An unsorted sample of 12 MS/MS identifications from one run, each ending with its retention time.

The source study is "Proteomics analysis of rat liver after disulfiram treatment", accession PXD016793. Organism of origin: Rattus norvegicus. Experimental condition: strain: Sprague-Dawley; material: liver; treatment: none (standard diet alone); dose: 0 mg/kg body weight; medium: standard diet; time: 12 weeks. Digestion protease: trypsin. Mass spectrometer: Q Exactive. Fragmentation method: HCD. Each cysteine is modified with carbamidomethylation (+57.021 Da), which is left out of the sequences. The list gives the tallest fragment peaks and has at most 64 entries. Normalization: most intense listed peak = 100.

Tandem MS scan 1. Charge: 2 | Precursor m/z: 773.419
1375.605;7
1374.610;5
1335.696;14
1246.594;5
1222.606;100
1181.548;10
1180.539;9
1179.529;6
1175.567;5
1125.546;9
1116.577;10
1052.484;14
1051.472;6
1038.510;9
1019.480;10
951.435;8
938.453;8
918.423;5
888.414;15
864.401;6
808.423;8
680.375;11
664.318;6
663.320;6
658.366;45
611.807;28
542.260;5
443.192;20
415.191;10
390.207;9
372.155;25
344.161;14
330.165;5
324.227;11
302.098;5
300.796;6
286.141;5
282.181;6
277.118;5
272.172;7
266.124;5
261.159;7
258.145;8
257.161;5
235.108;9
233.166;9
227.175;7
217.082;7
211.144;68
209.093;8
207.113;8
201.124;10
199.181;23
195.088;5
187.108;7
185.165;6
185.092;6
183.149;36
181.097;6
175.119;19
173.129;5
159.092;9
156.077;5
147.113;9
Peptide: IPIPSTEQGTFSLR
Conf.: firm
Peaks accounted for:
175.119: y1
680.375: y6
808.423: y7
1038.510: y9
1125.546: y10
1222.606: y11
611.807: y11²⁺
1335.696: y12
211.144: b2
324.227: b3
183.149: a2
286.141: internal PST
Eluted at 106.6 min

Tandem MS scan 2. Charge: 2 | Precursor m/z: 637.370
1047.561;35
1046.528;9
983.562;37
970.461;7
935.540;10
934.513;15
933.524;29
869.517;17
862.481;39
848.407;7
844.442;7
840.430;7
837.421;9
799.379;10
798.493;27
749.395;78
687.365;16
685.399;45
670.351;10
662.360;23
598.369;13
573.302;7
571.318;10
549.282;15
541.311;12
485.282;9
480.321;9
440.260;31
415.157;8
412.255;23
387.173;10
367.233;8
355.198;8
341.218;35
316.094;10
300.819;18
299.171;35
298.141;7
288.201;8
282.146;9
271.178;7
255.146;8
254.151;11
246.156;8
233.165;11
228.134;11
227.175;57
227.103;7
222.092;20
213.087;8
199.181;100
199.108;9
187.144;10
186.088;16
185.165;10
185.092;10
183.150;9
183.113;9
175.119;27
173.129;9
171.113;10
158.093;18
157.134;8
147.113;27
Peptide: LLNALSLNM(ox)IR
Conf.: firm
Peaks accounted for:
175.119: y1
288.201: y2
549.282: y4
662.360: y5
749.395: y6
862.481: y7
933.524: y8
1047.561: y9
227.175: b2
341.218: b3
412.255: b4
158.093: y1-NH3
271.178: y2-NH3
485.282: y4-CH4SO
598.369: y5-CH4SO
685.399: y6-CH4SO
869.517: y8-CH4SO
983.562: y9-CH4SO
199.181: a2
186.088: internal NA
228.134: internal LN
299.171: internal LNA
Eluted at 109.3 min

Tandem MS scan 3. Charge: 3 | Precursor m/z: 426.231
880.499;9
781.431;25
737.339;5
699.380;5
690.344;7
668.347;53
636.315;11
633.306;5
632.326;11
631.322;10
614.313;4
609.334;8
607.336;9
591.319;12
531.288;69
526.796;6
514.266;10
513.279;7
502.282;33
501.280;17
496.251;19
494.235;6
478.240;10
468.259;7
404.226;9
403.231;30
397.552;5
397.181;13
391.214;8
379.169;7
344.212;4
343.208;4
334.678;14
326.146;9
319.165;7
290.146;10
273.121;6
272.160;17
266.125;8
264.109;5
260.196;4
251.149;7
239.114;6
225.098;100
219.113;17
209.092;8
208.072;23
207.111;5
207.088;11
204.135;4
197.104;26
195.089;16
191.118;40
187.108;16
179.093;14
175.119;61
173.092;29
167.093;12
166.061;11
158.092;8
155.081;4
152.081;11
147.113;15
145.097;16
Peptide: SHTAVIHQLDR
Conf.: firm
Peaks accounted for:
175.119: y1
290.146: y2
403.231: y3
531.288: y4
668.347: y5
334.678: y5²⁺
781.431: y6
880.499: y7
526.796: y9²⁺
225.098: b2
326.146: b3
397.181: b4
496.251: b5
609.334: b6
158.092: y1-NH3
273.121: y2-NH3
513.279: y4-H2O
514.266: y4-NH3
207.088: b2-H2O
379.169: b4-H2O
478.240: b5-H2O
591.319: b6-H2O
197.104: a2
468.259: a5
145.097: internal TA-CO
155.081: internal TA-H2O
173.092: internal TA
239.114: internal HT
251.149: internal IH
266.125: internal HQ
272.160: internal TAV
494.235: internal HQLD
Eluted at 37.7 min

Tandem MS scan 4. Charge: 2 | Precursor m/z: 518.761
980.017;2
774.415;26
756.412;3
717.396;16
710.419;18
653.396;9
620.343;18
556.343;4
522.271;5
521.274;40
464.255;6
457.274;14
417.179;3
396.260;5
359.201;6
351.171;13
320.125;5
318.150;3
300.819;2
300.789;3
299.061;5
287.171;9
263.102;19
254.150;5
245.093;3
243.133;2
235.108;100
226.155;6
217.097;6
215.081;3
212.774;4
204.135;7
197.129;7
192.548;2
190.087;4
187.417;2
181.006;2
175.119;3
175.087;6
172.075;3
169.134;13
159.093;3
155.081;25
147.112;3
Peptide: DFGPVGIM(ox)GK
Conf.: firm
Peaks accounted for:
147.112: y1
204.135: y2
351.171: y3
464.255: y4
521.274: y5
620.343: y6
717.396: y7
359.201: y7²⁺
774.415: y8
263.102: b2
320.125: b3
417.179: b4
287.171: y3-CH4SO
457.274: y5-CH4SO
556.343: y6-CH4SO
653.396: y7-CH4SO
710.419: y8-CH4SO
245.093: b2-H2O
235.108: a2
155.081: internal GP
169.134: internal PV-CO
197.129: internal PV
254.150: internal GPV
318.150: internal GIM(ox)
Eluted at 78.6 min

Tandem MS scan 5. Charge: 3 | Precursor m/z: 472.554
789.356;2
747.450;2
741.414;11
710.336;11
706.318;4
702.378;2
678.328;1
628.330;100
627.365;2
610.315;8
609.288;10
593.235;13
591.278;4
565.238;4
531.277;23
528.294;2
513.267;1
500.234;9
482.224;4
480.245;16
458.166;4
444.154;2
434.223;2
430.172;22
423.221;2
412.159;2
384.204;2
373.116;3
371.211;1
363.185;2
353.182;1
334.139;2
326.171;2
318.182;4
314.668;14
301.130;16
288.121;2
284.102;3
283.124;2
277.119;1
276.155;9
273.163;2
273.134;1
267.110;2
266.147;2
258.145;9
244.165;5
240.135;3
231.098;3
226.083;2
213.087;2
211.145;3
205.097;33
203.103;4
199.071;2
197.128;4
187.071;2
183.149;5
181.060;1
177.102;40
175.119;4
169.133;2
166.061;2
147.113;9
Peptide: YHEYITEGFEK
Conf.: firm
Peaks accounted for:
147.113: y1
276.155: y2
423.221: y3
480.245: y4
609.288: y5
710.336: y6
301.130: b2
430.172: b3
593.235: b4
706.318: b5
258.145: y2-H2O
591.278: y5-H2O
412.159: b3-H2O
789.356: b6-H2O
273.134: a2
565.238: a4
678.328: a5
288.121: internal TEG
334.139: internal EGF
Looks chimeric with: GFLPPASEK/2 at m/z 473.26, with b2 205.097, b3 318.182, y3 363.185, y4 434.223, y5 531.277, y6 628.330, y7 741.414
Eluted at 66.6 min

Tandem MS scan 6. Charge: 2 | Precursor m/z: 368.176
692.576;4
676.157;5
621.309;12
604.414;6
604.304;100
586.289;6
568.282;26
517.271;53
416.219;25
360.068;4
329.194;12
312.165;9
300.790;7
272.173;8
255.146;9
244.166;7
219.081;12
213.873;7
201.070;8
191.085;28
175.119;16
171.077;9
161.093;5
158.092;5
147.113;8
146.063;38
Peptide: MSTSGPR
Conf.: firm
Peaks accounted for:
175.119: y1
272.173: y2
329.194: y3
416.219: y4
517.271: y5
604.304: y6
219.081: b2
158.092: y1-NH3
255.146: y2-NH3
312.165: y3-NH3
586.289: y6-H2O
201.070: b2-H2O
191.085: a2
Eluted at 24.2 min

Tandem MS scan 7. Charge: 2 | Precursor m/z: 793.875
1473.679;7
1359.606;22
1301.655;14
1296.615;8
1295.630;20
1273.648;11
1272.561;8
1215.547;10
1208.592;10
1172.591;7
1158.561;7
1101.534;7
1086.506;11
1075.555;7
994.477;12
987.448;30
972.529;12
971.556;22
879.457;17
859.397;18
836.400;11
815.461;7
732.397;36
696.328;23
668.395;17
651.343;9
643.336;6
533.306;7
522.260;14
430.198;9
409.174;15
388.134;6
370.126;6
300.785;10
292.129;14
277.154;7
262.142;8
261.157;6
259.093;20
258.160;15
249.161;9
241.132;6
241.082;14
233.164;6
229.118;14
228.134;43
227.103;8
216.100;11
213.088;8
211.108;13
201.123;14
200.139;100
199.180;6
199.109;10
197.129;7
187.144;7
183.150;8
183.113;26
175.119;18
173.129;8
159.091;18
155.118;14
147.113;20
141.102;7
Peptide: NLSDYDFPILM(ox)DK
Conf.: firm
Peaks accounted for:
147.113: y1
262.142: y2
409.174: y3
522.260: y4
732.397: y6
879.457: y7
994.477: y8
1272.561: y10
1359.606: y11
228.134: b2
430.198: b4
668.395: y6-CH4SO
815.461: y7-CH4SO
1208.592: y10-CH4SO
211.108: b2-NH3
200.139: a2
Eluted at 121.0 min

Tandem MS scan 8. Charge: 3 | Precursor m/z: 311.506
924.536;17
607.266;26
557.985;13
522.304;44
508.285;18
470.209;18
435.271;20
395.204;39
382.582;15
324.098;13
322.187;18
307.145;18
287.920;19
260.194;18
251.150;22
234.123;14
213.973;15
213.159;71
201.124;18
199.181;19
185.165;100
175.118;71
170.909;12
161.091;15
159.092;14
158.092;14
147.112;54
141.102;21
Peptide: LVLHYCK
Conf.: firm
Peaks accounted for:
147.112: y1
307.145: y2
470.209: y3
607.266: y4
213.159: b2
185.165: a2
Eluted at 48.4 min

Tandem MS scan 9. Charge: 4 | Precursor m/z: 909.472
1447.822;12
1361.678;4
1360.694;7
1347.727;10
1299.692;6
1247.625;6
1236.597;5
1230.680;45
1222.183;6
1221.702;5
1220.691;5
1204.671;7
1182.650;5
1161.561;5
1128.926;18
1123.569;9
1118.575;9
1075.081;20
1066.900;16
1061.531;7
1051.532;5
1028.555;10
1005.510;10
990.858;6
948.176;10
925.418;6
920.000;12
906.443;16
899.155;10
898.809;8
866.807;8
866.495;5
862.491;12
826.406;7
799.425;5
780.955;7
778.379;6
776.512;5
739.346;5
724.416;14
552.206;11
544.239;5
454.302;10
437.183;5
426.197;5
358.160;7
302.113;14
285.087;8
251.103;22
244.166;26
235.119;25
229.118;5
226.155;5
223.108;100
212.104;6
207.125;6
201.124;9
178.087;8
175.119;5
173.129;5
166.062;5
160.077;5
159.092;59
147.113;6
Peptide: SYWDLEFPHPTLPNVDYIGGLQCRPPKPLPK
Conf.: firm
Peaks accounted for:
147.113: y1
244.166: y2
454.302: y4
776.512: y7
1220.691: y10
1447.822: y13
724.416: y13²⁺
780.955: y14²⁺
862.491: y15²⁺
920.000: y16²⁺
1075.081: y19²⁺
1230.680: y22²⁺
1347.727: y24²⁺
990.858: y26³⁺
1028.555: y27³⁺
1066.900: y28³⁺
1128.926: y29³⁺
251.103: b2
437.183: b3
552.206: b4
226.155: y2-H2O
223.108: a2
201.124: internal DL-CO
207.125: internal PH-CO
212.104: internal PN
229.118: internal DL
235.119: internal PH
302.113: internal WD
358.160: internal DLE
426.197: internal PNVD
544.239: internal WDLE
159.092: imm W
1221.702: y10+i
Eluted at 134.3 min

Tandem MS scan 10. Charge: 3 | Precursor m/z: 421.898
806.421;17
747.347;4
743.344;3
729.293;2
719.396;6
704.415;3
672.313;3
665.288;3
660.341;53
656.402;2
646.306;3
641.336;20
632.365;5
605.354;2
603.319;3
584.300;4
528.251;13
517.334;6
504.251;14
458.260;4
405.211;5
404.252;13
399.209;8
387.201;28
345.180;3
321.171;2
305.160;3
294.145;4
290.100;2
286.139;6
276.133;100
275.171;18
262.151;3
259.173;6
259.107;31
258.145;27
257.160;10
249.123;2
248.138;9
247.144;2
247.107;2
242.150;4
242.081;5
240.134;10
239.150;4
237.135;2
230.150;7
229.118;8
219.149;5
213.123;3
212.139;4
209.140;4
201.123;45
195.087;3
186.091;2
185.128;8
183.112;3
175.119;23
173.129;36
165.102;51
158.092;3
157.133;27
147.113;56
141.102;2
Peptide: TKDLSSDIKEK
Conf.: firm
Peaks accounted for:
147.113: y1
404.252: y3
517.334: y4
259.173: y4²⁺
632.365: y5
719.396: y6
806.421: y7
230.150: b2
345.180: b3
458.260: b4
747.347: b7
258.145: y2-H2O
212.139: b2-H2O
213.123: b2-NH3
290.100: internal SSD
Eluted at 29.7 min

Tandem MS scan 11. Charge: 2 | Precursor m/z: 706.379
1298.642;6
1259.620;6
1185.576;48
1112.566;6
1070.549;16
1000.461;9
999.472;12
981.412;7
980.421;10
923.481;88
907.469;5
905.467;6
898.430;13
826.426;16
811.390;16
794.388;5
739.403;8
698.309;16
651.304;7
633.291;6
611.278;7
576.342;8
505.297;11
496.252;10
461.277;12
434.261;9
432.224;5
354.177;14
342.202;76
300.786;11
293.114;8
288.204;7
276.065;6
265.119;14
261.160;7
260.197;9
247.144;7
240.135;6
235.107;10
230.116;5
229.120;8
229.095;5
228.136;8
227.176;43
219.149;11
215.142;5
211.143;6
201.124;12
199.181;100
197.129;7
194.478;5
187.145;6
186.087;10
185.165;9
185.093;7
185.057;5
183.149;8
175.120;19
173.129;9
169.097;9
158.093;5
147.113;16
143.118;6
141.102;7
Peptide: LIDFPSYAASSIK
Conf.: firm
Peaks accounted for:
147.113: y1
260.197: y2
434.261: y4
505.297: y5
576.342: y6
739.403: y7
826.426: y8
923.481: y9
1070.549: y10
1185.576: y11
227.176: b2
342.202: b3
907.469: b8
905.467: y9-H2O
199.181: a2
173.129: internal SI-CO
185.093: internal PS
201.124: internal SI
229.120: internal ID
235.107: internal YA
Eluted at 112.1 min

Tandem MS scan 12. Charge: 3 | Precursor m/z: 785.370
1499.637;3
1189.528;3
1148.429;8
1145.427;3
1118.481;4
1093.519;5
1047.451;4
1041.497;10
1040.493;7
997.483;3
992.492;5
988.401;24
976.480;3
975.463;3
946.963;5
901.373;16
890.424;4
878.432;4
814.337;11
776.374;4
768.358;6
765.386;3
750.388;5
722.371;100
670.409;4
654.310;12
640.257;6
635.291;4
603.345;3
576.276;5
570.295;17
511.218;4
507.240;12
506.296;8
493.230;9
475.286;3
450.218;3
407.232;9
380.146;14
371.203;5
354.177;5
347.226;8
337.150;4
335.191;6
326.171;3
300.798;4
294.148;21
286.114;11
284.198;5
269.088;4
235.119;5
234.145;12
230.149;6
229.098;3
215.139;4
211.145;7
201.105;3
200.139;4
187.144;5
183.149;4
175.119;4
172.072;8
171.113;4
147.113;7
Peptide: GNNIEITLGSDM(ox)TNQM(ox)QQLSK
Conf.: firm
Peaks accounted for:
147.113: y1
234.145: y2
347.226: y3
475.286: y4
603.345: y5
750.388: y6
878.432: y7
992.492: y8
1093.519: y9
1499.637: y13
172.072: b2
286.114: b3
975.463: y8-NH3
269.088: b3-NH3
511.218: b5-NH3
Looks chimeric with: LPMPHLKDELHHSGWNTCSSCFGDSTK/4 at m/z 786.10, with b2 211.145, y3 335.191, y4 450.218, y5 507.240, y6 654.310, y7 814.337, y8 901.373, y9 988.401, y10 1148.429
Eluted at 87.5 min